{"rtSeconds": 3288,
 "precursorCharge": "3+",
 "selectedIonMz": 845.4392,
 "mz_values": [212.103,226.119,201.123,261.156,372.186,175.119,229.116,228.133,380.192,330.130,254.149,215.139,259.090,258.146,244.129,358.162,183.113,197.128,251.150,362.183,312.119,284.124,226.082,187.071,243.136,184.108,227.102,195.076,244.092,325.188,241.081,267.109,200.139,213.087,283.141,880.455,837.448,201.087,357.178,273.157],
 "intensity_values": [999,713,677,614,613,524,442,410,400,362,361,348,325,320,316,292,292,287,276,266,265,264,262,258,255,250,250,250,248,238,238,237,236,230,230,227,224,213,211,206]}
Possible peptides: none found
Neutral mass: 2533.296 Da

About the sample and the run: Protease for the digest: trypsin. Precursor fragmentation: HCD.